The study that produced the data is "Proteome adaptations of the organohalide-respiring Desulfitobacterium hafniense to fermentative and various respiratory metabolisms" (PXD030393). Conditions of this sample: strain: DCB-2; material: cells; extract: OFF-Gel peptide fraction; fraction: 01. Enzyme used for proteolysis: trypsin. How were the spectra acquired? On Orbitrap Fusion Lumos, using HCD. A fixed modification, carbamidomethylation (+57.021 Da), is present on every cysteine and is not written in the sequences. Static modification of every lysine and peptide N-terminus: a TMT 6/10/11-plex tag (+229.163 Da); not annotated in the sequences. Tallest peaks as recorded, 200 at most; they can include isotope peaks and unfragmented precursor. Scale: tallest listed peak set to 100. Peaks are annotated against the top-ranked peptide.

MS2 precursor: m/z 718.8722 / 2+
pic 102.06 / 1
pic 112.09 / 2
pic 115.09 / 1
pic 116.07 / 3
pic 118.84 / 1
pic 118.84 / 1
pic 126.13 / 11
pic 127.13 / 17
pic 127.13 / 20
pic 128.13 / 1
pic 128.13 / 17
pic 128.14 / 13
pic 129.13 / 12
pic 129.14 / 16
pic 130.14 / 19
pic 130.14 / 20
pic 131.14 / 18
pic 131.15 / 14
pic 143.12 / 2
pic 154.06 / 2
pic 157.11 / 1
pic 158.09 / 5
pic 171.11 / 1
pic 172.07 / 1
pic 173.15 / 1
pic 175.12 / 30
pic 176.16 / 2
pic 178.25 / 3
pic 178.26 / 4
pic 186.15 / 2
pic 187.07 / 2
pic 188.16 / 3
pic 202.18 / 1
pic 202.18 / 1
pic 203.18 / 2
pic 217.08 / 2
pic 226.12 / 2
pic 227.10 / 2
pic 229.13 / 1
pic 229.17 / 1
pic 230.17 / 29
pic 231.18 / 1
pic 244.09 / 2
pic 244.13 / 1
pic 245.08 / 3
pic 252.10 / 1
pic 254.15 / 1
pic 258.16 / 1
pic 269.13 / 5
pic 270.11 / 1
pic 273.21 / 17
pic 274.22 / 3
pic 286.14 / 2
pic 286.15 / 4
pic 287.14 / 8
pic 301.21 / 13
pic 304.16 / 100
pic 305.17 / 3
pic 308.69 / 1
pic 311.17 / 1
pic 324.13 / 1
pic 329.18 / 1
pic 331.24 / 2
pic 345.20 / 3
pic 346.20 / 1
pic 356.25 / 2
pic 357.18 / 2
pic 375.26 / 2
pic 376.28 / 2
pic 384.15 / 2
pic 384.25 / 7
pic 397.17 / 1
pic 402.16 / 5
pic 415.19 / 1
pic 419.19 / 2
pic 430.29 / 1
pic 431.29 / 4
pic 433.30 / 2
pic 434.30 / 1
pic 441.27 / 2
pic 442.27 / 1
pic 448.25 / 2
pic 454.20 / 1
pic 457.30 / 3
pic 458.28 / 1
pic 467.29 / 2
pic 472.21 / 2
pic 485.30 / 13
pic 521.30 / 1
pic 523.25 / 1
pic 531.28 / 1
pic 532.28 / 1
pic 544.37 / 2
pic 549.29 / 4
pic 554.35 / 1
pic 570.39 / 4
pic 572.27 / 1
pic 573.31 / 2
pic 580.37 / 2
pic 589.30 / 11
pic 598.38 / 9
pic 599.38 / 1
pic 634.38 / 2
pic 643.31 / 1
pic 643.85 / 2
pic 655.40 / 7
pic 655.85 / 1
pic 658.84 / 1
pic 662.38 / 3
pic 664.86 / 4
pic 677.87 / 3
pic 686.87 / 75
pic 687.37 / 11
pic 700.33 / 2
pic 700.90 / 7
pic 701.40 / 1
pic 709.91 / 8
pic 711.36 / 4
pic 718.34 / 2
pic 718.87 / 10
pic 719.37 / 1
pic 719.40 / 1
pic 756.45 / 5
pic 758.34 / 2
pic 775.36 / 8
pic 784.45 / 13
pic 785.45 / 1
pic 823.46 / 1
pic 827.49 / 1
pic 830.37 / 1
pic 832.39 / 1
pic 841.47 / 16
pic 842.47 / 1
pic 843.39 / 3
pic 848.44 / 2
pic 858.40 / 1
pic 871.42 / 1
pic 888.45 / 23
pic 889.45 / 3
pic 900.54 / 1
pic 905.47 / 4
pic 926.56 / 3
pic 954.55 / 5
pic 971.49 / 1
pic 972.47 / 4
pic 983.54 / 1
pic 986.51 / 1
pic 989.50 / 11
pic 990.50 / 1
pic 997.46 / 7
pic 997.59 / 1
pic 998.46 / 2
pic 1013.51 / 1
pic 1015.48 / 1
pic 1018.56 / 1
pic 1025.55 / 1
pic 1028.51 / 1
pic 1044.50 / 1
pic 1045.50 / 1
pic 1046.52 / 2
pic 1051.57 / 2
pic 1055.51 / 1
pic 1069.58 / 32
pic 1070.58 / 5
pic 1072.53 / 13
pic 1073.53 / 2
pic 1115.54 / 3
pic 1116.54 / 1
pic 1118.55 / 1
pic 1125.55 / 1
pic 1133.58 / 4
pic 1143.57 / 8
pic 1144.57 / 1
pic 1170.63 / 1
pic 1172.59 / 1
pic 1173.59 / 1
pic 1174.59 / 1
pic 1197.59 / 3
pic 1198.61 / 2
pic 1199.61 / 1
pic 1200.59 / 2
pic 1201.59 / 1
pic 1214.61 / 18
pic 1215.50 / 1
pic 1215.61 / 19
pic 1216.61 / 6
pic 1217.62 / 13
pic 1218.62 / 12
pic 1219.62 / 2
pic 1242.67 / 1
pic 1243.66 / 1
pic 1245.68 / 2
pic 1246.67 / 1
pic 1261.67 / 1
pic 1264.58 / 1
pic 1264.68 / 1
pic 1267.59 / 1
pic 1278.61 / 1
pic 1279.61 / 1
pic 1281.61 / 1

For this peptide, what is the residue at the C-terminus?
The residue is arginine (R).

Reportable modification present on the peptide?
Yes. To report: oxidation on M2.

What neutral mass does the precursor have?
1435.730 Da = 2 × (m/z − 1.00728).

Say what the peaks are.
175.12 = y1, 304.16 = y2, 419.19 = y3, 532.28 = y4, 589.30 = y5, 775.36 = y7, 888.45 = y8, 989.50 = y9, 301.21 = b1, 448.25 = b2, 549.29 = b3, 662.38 = b4, 848.44 = b6, 905.47 = b7, 1018.56 = b8, 1133.58 = b9, 157.11 = y1-18, 158.09 = y1-17, 286.15 = y2-18, 287.14 = y2-17, 402.16 = y3-17, 572.27 = y5-17, 700.33 = y6-18, 758.34 = y7-17, 871.42 = y8-17, 971.49 = y9-18, 972.47 = y9-17, 1072.53 = y10-64, 384.25 = b2-64, 485.30 = b3-64, 531.28 = b3-18, 598.38 = b4-64, 655.40 = b5-64, 784.45 = b6-64, 841.47 = b7-64, 954.55 = b8-64, 1069.58 = b9-64, 273.21 = a1, 521.30 = a3, 634.38 = a4, 686.87 = precursor-64^2, 718.87 = precursor^2, 244.09 = int GEG, 286.14 = int GID, 357.18 = int IGEG, 415.19 = int EGID, 102.06 = imm. E, 112.09 = imm. R-17, 230.17 = intact tag, 126.13 = reporter, 127.13 = reporter, 127.13 = reporter, 128.13 = reporter, 128.13 = reporter, 128.14 = reporter, 129.13 = reporter, 129.14 = reporter, 130.14 = reporter, 130.14 = reporter, 131.14 = reporter, 131.15 = reporter, 231.18 = intact tag isotope, 305.17 = y2 isotope, 599.38 = b4-64 isotope, 687.37 = precursor-64^2 isotope, 785.45 = b6-64 isotope, 842.47 = b7-64 isotope, 889.45 = y8 isotope, 990.50 = y9 isotope, 1070.58 = b9-64 isotope, 1073.53 = y10-64 isotope

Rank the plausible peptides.
AM[Oxidation]TIGEGIDER - 0.99

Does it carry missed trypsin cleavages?
Zero missed sites.